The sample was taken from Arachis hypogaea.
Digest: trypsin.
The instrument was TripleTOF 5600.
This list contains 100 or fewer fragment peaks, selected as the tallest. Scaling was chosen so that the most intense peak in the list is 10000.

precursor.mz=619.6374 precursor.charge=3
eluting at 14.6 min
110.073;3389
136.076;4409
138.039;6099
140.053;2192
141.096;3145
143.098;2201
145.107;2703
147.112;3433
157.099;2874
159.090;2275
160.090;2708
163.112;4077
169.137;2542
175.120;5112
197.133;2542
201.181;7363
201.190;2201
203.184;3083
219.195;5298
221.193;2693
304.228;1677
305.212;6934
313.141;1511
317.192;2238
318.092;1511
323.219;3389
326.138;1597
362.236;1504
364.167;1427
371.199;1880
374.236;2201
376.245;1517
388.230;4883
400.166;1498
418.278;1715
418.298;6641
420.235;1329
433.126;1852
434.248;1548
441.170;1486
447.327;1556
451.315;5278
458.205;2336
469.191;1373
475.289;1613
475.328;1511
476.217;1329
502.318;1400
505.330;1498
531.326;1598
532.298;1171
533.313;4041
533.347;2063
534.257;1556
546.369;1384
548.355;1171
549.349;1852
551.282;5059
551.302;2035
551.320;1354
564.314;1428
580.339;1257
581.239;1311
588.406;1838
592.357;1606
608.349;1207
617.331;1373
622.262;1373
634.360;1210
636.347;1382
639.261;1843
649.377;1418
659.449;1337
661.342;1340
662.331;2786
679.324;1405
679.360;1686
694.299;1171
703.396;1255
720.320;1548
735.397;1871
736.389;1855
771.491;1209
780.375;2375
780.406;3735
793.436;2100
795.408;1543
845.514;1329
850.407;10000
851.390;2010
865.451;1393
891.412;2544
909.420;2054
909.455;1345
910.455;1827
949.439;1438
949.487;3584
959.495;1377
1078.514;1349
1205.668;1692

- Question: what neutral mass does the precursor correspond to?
  1855.890 Da, calculated as (m/z − 1.00728) × 3.

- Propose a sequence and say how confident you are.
  * [+304.2054]-LNSDDVETQYAAAR (0.99)

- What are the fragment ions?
  Imm-Y = 136.08, y_1+ = 175.12, y_3+ = 317.19, y_4-NH3+ = 371.20, y_4+ = 388.23, b_1+ = 418.30, y_5-NH3+ = 534.26, y_5+ = 551.30, y_6-NH3+ = 662.33, y_6+ = 679.36, y_13++ = 720.32, y_7+ = 780.41, y_8+ = 909.46

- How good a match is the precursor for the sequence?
  theoretical_mz=619.6479; error=-16.9 ppm.

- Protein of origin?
  Proline iminopeptidase (Ahy_B10g100816, A0A444WXU4), residues 267 to 280.